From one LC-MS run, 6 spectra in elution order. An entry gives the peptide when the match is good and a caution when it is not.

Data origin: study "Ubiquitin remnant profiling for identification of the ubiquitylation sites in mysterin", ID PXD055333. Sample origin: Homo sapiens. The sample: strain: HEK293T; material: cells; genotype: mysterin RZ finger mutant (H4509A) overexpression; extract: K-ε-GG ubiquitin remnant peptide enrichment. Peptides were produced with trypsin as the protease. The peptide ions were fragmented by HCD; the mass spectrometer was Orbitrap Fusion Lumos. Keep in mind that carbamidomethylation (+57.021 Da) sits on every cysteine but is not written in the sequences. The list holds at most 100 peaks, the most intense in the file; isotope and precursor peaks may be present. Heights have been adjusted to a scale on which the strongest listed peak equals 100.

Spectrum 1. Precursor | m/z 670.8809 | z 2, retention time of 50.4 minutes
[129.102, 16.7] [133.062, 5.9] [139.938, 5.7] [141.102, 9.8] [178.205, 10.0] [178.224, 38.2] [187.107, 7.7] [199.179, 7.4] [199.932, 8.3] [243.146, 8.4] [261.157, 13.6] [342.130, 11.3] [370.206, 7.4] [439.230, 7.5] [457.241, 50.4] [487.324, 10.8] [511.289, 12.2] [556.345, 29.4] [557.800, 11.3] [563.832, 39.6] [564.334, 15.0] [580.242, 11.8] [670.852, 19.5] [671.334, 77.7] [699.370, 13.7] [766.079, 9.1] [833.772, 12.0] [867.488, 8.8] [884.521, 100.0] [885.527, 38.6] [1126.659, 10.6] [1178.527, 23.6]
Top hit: DVK[GG]PSNVLINK
Confidence in the match: 0.90
Calculated mass: 1339.7460 Da
Organism: Homo sapiens
Precursor neutral mass: 1339.747 Da
Ions assigned:
mz,ion
261.157,y2
487.324,y4
884.521,y8
1126.659,y9
563.832,y9^2+
457.241,b3
129.102,y1-H2O
243.146,y2-H2O
867.488,y8-NH3
439.230,b3-H2O
187.107,a2
511.289,int PSNVL
564.334,y9^2+ M+1
885.527,y8 M+1

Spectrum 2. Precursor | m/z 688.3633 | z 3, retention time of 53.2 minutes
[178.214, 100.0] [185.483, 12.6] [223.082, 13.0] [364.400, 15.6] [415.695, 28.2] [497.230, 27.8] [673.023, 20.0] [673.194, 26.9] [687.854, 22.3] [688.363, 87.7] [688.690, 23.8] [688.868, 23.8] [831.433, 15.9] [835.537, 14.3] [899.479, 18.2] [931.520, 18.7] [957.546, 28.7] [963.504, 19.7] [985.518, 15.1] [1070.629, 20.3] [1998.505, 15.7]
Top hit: HQAQIDHYLGLANKNVK[GG]
Confidence in the match: 0.45
Competing matches: HQAQIDHYLGLANK[GG]NVK [0.40]
Localization is not certain.
Organism: Homo sapiens
Precursor neutral mass: 2062.068 Da
Ions assigned under the best match:
mz,ion
957.546,y8
1070.629,y9
899.479,y15^2+
963.504,y16^2+
415.695,b7^2+
497.230,b8^2+
688.363,precursor^3+

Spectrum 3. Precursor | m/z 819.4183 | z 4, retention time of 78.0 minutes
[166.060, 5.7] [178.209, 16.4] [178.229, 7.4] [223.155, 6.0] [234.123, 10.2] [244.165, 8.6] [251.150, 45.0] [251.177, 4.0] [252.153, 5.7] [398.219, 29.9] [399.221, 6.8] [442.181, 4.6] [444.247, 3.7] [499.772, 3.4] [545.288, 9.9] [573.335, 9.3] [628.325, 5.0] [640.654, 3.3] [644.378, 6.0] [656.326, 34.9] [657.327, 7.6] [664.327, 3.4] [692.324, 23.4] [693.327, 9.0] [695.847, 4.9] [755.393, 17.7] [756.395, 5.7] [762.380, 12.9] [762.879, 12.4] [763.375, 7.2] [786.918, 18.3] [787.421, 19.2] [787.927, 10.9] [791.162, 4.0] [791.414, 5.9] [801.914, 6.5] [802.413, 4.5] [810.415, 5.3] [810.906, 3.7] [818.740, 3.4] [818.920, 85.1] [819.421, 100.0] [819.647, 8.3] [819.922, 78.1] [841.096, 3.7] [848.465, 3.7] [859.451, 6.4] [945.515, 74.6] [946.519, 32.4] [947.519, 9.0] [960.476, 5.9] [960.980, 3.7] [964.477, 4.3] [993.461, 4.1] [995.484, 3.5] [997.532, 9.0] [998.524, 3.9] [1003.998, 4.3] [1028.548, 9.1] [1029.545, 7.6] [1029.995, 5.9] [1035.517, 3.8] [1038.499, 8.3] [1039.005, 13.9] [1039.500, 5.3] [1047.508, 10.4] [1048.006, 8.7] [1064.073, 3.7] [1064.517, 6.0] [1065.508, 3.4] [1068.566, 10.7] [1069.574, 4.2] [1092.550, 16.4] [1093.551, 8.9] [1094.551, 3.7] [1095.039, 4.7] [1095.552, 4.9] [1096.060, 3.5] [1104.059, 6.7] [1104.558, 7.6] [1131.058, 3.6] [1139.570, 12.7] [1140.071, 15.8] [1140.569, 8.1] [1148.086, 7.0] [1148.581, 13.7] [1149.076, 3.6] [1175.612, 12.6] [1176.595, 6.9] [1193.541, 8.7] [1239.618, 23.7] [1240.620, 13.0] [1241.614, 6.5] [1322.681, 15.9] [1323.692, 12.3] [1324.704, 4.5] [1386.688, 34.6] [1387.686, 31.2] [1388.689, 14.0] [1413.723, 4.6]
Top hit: PEEMDKPLISLHLVDSDSSLAK[GG]VPDEAPK
Confidence in the match: 0.99
Calculated mass: 3273.6439 Da
Organism: Homo sapiens
Precursor neutral mass: 3273.644 Da
Ions assigned:
mz,ion
244.165,y2
444.247,y4
656.326,y6
755.393,y7
997.532,y8
1068.566,y9
695.847,b12^2+
859.451,b15^2+
960.476,b17^2+
640.654,b17^3+
1003.998,b18^2+
1047.508,b19^2+
1104.059,b20^2+
1139.570,b21^2+
1035.517,b9-H2O
1038.499,b19-H2O^2+
1039.005,b19-NH3^2+
1095.039,b20-H2O^2+
1131.058,b21-NH3^2+
819.421,precursor^4+
657.327,y6 M+1
756.395,y7 M+1
960.980,b17^2+ M+1
1039.500,b19-NH3^2+ M+1
1048.006,b19^2+ M+1
1069.574,y9 M+1
1104.558,b20^2+ M+1
1140.071,b21^2+ M+1
1140.569,b21^2+ M+2

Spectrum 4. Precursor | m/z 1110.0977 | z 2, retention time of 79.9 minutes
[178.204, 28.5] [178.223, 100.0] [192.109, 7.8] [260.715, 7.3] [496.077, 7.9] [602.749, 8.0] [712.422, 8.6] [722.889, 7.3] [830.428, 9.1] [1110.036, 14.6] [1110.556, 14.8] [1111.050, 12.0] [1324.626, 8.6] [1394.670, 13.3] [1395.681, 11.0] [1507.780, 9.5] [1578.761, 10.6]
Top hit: TLLAK[GG]AIANECQANFISIK
Confidence in the match: 0.60
Competing matches: none of these [0.40]
Precursor neutral mass: 2218.181 Da
Ions assigned:
mz,ion
1394.670,y12
1507.780,y13
712.422,b6
1395.681,y12 M+1

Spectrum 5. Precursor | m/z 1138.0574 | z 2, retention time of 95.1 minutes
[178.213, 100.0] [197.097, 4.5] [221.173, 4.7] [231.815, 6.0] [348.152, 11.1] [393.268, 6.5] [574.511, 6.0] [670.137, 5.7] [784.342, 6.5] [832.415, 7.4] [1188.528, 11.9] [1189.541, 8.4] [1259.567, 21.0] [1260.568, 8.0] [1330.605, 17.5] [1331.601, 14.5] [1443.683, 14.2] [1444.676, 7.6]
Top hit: FEALEK[GG]IAAYLQSDQFCK
Confidence in the match: 0.90
Calculated mass: 2274.0991 Da
Organism: Homo sapiens
Precursor neutral mass: 2274.100 Da
Ions assigned:
mz,ion
1188.528,y9
1259.567,y10
1330.605,y11
1443.683,y12
348.152,b3
832.415,b6
1189.541,y9 M+1
1260.568,y10 M+1
1331.601,y11 M+1
1444.676,y12 M+1

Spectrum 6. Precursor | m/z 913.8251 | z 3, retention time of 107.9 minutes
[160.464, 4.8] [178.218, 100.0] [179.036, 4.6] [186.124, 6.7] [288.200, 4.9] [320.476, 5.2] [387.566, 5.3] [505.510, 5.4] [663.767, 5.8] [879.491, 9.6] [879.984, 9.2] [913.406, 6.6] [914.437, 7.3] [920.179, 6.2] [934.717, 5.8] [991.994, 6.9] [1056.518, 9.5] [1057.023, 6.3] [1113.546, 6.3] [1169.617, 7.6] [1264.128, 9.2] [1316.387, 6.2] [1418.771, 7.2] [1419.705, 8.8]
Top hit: NVDLNDVLVPK[GG]PFSQFWQPLLR
Confidence in the match: 0.60
Competing matches: none of these [0.40]
Precursor neutral mass: 2738.453 Da
Ions assigned:
mz,ion
288.200,y2
879.491,y13^2+
1418.771,b12
186.124,a2